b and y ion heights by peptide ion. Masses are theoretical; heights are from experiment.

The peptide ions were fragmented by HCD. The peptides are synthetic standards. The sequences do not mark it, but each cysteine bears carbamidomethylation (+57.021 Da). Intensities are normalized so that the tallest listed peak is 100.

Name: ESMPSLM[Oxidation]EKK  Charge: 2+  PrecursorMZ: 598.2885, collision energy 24
pico 1066.527 intens. 1 "y9"
pico 1049.464 intens. 1 "b9"
pico 979.495 intens. 10 "y8"
pico 921.369 intens. 4 "b8"
pico 848.455 intens. 100 "y7"
pico 792.327 intens. 1 "b7"
pico 751.402 intens. 7 "y6"
pico 664.370 intens. 1 "y5"
pico 551.286 intens. 5 "y4"
pico 533.767 intens. 9 "y9++"
pico 490.251 intens. 28 "y8++"
pico 424.731 intens. 55 "y7++"
pico 404.250 intens. 1 "y3"
pico 348.122 intens. 6 "b3"
pico 275.208 intens. 9 "y2"
pico 217.082 intens. 16 "b2"
pico 147.113 intens. 5 "y1"

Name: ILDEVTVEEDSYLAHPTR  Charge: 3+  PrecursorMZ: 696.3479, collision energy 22
pico 1317.607 intens. 2 "y11"
pico 1188.564 intens. 1 "y10"
pico 1059.522 intens. 1 "y9"
pico 987.476 intens. 17 "y17++"
pico 944.495 intens. 1 "y8"
pico 930.934 intens. 100 "y16++"
pico 873.421 intens. 12 "y15++"
pico 857.463 intens. 1 "y7"
pico 808.899 intens. 17 "y14++"
pico 770.429 intens. 1 "b7"
pico 759.365 intens. 49 "y13++"
pico 708.841 intens. 12 "y12++"
pico 694.399 intens. 1 "y6"
pico 671.361 intens. 2 "b6"
pico 659.307 intens. 17 "y11++"
pico 594.786 intens. 3 "y10++"
pico 581.315 intens. 2 "y5"
pico 570.313 intens. 8 "b5"
pico 530.265 intens. 1 "y9++"
pico 510.278 intens. 4 "y4"
pico 472.751 intens. 1 "y8++"
pico 471.245 intens. 8 "b4"
pico 429.235 intens. 1 "y7++"
pico 373.219 intens. 5 "y3"
pico 342.202 intens. 6 "b3"
pico 227.175 intens. 23 "b2"
pico 175.119 intens. 1 "y1"

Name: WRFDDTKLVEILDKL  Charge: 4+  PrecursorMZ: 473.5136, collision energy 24
pico 1062.537 intens. 1 "b8"
pico 949.453 intens. 3 "b7"
pico 821.358 intens. 5 "b6"
pico 816.425 intens. 1 "b13++"
pico 730.435 intens. 3 "y6"
pico 720.310 intens. 7 "b5"
pico 702.370 intens. 36 "b11++"
pico 701.395 intens. 1 "y12++"
pico 645.828 intens. 100 "b10++"
pico 643.882 intens. 2 "y11++"
pico 605.283 intens. 3 "b4"
pico 601.392 intens. 24 "y5"
pico 586.368 intens. 3 "y10++"
pico 581.306 intens. 29 "b9++"
pico 568.989 intens. 7 "y14+++"
pico 535.845 intens. 2 "y9++"
pico 531.772 intens. 10 "b8++"
pico 488.308 intens. 95 "y4"
pico 475.230 intens. 2 "b7++"
pico 430.887 intens. 11 "b10+++"
pico 387.873 intens. 1 "b9+++"
pico 375.224 intens. 51 "y3"
pico 360.659 intens. 1 "b5++"
pico 343.188 intens. 4 "b2"
pico 303.145 intens. 2 "b4++"
pico 301.200 intens. 11 "y5++"
pico 260.197 intens. 15 "y2"
pico 244.658 intens. 22 "y4++"
pico 132.102 intens. 2 "y1"

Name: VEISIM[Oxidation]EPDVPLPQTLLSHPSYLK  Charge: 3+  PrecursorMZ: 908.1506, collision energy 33
pico 1905.048 intens. 2 "y17"
pico 1593.900 intens. 29 "y14"
pico 1383.763 intens. 51 "y12"
pico 1339.681 intens. 4 "b12"
pico 1286.710 intens. 4 "y11"
pico 1158.652 intens. 16 "y10"
pico 1129.545 intens. 7 "b10"
pico 1057.604 intens. 11 "y9"
pico 1030.476 intens. 5 "b9"
pico 953.028 intens. 16 "y17++"
pico 944.520 intens. 20 "y8"
pico 846.988 intens. 7 "y15++"
pico 831.436 intens. 25 "y7"
pico 818.396 intens. 7 "b7"
pico 797.454 intens. 22 "y14++"
pico 744.404 intens. 15 "y6"
pico 692.385 intens. 62 "y12++"
pico 607.345 intens. 58 "y5"
pico 579.830 intens. 3 "y10++"
pico 542.318 intens. 5 "b5"
pico 510.292 intens. 4 "y4"
pico 429.234 intens. 23 "b4"
pico 423.260 intens. 2 "y3"
pico 416.222 intens. 2 "y7++"
pico 342.202 intens. 18 "b3"
pico 260.197 intens. 7 "y2"
pico 229.118 intens. 100 "b2"
pico 147.113 intens. 10 "y1"

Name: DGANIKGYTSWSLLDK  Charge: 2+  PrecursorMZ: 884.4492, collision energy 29
pico 1621.786 intens. 12 "b15"
pico 1506.759 intens. 9 "b14"
pico 1410.763 intens. 15 "y12"
pico 1393.675 intens. 7 "b13"
pico 1297.679 intens. 62 "y11"
pico 1280.591 intens. 11 "b12"
pico 1169.584 intens. 100 "y10"
pico 1112.562 intens. 13 "y9"
pico 1007.479 intens. 13 "b10"
pico 949.499 intens. 22 "y8"
pico 920.447 intens. 9 "b9"
pico 848.451 intens. 12 "y7"
pico 826.936 intens. 19 "y15++"
pico 819.400 intens. 15 "b8"
pico 798.425 intens. 11 "y14++"
pico 762.906 intens. 8 "y13++"
pico 761.419 intens. 14 "y6"
pico 656.336 intens. 16 "b7"
pico 649.343 intens. 14 "y11++"
pico 575.340 intens. 29 "y5"
pico 488.308 intens. 16 "y4"
pico 471.220 intens. 48 "b5"
pico 375.224 intens. 32 "y3"
pico 358.136 intens. 61 "b4"
pico 262.140 intens. 50 "y2"
pico 244.093 intens. 16 "b3"
pico 173.056 intens. 5 "b2"
pico 147.113 intens. 40 "y1"

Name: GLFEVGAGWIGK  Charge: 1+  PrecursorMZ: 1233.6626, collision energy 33
pico 917.452 intens. 20 "b9"
pico 916.489 intens. 19 "y9"
pico 787.446 intens. 26 "y8"
pico 731.372 intens. 36 "b8"
pico 688.378 intens. 100 "y7"
pico 674.351 intens. 25 "b7"
pico 631.356 intens. 46 "y6"
pico 560.319 intens. 85 "y5"
pico 546.292 intens. 29 "b5"
pico 503.298 intens. 39 "y4"
pico 447.224 intens. 46 "b4"
pico 318.181 intens. 38 "b3"
pico 317.218 intens. 56 "y3"
pico 204.134 intens. 58 "y2"

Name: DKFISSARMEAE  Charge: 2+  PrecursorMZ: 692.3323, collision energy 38
pico 1140.535 intens. 60 "y10"
pico 993.467 intens. 75 "y9"
pico 880.383 intens. 100 "y8"
pico 793.351 intens. 24 "y7"
pico 706.319 intens. 7 "y6"
pico 635.282 intens. 21 "y5"
pico 391.198 intens. 47 "b3"
pico 244.129 intens. 44 "b2"
pico 148.060 intens. 81 "y1"

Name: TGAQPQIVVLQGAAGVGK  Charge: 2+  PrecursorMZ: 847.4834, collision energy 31
pico 1336.795 intens. 100 "y14"
pico 1239.742 intens. 6 "y13"
pico 1111.683 intens. 28 "y12"
pico 998.599 intens. 63 "y11"
pico 899.531 intens. 46 "y10"
pico 894.504 intens. 3 "b9"
pico 800.462 intens. 37 "y9"
pico 795.436 intens. 9 "b8"
pico 696.367 intens. 14 "b7"
pico 687.378 intens. 18 "y8"
pico 668.901 intens. 30 "y14++"
pico 620.375 intens. 2 "y13++"
pico 583.283 intens. 4 "b6"
pico 559.320 intens. 28 "y7"
pico 502.298 intens. 3 "y6"
pico 455.225 intens. 2 "b5"
pico 431.261 intens. 13 "y5"
pico 360.224 intens. 16 "y4"
pico 358.172 intens. 43 "b4"
pico 303.203 intens. 3 "y3"
pico 230.114 intens. 39 "b3"
pico 204.134 intens. 19 "y2"
pico 159.076 intens. 29 "b2"
pico 147.113 intens. 2 "y1"

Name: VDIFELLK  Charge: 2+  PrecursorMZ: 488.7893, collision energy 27
pico 877.503 intens. 100 "y7"
pico 762.476 intens. 93 "y6"
pico 649.392 intens. 70 "y5"
pico 502.324 intens. 16 "y4"
pico 381.742 intens. 10 "y6++"
pico 373.281 intens. 6 "y3"
pico 260.197 intens. 6 "y2"
pico 215.103 intens. 67 "b2"
pico 147.113 intens. 9 "y1"

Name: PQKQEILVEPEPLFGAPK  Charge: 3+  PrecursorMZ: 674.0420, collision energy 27
pico 1183.636 intens. 9 "y11"
pico 1084.567 intens. 21 "y10"
pico 1065.594 intens. 21 "b9"
pico 955.525 intens. 100 "y9"
pico 936.551 intens. 12 "b8"
pico 858.472 intens. 8 "y8"
pico 853.462 intens. 7 "b15++"
pico 837.483 intens. 18 "b7"
pico 729.429 intens. 45 "y7"
pico 724.399 intens. 16 "b6"
pico 646.348 intens. 8 "b11++"
pico 611.315 intens. 6 "b5"
pico 533.301 intens. 28 "b9++"
pico 519.293 intens. 15 "y5"
pico 478.266 intens. 65 "y9++"
pico 468.779 intens. 14 "b8++"
pico 419.245 intens. 15 "b7++"
pico 372.224 intens. 9 "y4"
pico 365.218 intens. 16 "y7++"
pico 362.703 intens. 10 "b6++"
pico 244.166 intens. 16 "y2"
pico 226.119 intens. 10 "b2"
pico 147.113 intens. 13 "y1"

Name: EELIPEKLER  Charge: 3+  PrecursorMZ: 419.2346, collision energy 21
pico 884.520 intens. 1 "y7"
pico 771.436 intens. 2 "y6"
pico 674.383 intens. 1 "y5"
pico 563.827 intens. 1 "y9++"
pico 545.341 intens. 2 "y4"
pico 499.306 intens. 5 "y8++"
pico 485.261 intens. 1 "b4"
pico 442.764 intens. 10 "y7++"
pico 417.246 intens. 1 "y3"
pico 386.222 intens. 100 "y6++"
pico 372.177 intens. 1 "b3"
pico 337.695 intens. 1 "y5++"
pico 304.162 intens. 1 "y2"
pico 273.174 intens. 1 "y4++"
pico 259.092 intens. 1 "b2"
pico 175.119 intens. 1 "y1"

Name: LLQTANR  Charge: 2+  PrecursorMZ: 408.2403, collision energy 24
pico 702.389 intens. 14 "y6"
pico 589.305 intens. 100 "y5"
pico 461.247 intens. 40 "y4"
pico 456.282 intens. 1 "b4"
pico 360.199 intens. 10 "y3"
pico 355.234 intens. 4 "b3"
pico 351.698 intens. 5 "y6++"
pico 295.156 intens. 9 "y5++"
pico 289.162 intens. 5 "y2"
pico 231.127 intens. 1 "y4++"
pico 227.175 intens. 24 "b2"
pico 175.119 intens. 3 "y1"

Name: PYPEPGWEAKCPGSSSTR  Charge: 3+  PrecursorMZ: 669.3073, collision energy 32
pico 1648.738 intens. 1 "y15"
pico 1519.696 intens. 4 "y14"
pico 1422.643 intens. 2 "y13"
pico 1365.622 intens. 2 "y12"
pico 1179.542 intens. 7 "y11"
pico 1155.547 intens. 1 "b10"
pico 1050.500 intens. 11 "y10"
pico 1027.452 intens. 1 "b9"
pico 979.463 intens. 9 "y9"
pico 956.415 intens. 1 "b8"
pico 954.931 intens. 3 "y17++"
pico 873.399 intens. 32 "y16++"
pico 865.878 intens. 1 "b16++"
pico 851.368 intens. 24 "y8"
pico 827.372 intens. 1 "b7"
pico 824.873 intens. 4 "y15++"
pico 760.352 intens. 100 "y14++"
pico 711.825 intens. 5 "y13++"
pico 691.337 intens. 42 "y7"
pico 683.314 intens. 4 "y12++"
pico 641.293 intens. 1 "b6"
pico 594.284 intens. 4 "y6"
pico 590.275 intens. 1 "y11++"
pico 537.263 intens. 2 "y5"
pico 525.753 intens. 2 "y10++"
pico 490.235 intens. 1 "y9++"
pico 487.219 intens. 2 "b4"
pico 450.231 intens. 2 "y4"
pico 426.187 intens. 3 "y8++"
pico 363.199 intens. 1 "y3"
pico 358.176 intens. 1 "b3"
pico 346.172 intens. 4 "y7++"
pico 276.167 intens. 1 "y2"
pico 261.123 intens. 19 "b2"
pico 175.119 intens. 2 "y1"